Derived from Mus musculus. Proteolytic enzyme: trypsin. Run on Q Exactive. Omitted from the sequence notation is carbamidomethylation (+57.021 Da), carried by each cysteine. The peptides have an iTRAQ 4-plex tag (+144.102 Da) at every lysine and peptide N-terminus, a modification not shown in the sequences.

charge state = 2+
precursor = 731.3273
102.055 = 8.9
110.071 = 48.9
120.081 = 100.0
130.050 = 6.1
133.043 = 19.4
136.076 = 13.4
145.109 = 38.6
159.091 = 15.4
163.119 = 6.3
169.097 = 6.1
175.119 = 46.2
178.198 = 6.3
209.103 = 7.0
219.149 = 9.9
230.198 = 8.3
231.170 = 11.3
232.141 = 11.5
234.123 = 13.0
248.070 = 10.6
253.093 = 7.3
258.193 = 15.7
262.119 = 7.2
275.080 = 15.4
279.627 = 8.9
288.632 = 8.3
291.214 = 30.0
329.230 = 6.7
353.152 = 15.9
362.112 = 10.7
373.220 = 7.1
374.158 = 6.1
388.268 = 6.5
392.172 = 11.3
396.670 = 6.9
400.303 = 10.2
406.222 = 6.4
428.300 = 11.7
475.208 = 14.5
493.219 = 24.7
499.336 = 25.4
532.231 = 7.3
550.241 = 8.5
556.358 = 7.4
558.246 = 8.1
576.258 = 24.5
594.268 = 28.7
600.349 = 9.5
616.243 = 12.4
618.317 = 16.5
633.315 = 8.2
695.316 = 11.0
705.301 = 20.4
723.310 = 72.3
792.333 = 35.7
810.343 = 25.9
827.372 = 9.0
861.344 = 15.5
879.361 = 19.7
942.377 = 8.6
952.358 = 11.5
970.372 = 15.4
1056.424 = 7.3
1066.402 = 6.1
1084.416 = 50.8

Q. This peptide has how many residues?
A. 11 residues.

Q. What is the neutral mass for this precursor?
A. The expression (m/z − 1.00728) × 2 evaluates to 1460.640 Da.

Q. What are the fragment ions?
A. 120.081 [F immonium], 723.310 [b5], 1084.416 [b8], 145.109 [intact tag], 792.333 [b6-H2O], 594.268 [b4], 810.343 [b6], 493.219 [b3], 576.258 [b4-H2O], 705.301 [b5-H2O], 133.043 [C(cam) immonium], 275.080 [int(CN)], 970.372 [b7], 475.208 [b3-H2O], 234.123 [int(NF-CO)], 952.358 [b7-H2O], 232.141 [b1], 231.170 [y2], 392.172 [b2], 695.316 [a5], 362.112 [int(SCN)], 248.070 [int(SC)], 102.055 [E immonium], 942.377 [a7], 1056.424 [a8], 262.119 [int(NF)], 1066.402 [b8-H2O], 374.158 [b2-H2O]

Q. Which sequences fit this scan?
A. SCTTESCNFVL
Posterior probability: 0.99
Other possibilities: nothing close

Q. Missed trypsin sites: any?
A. No missed sites.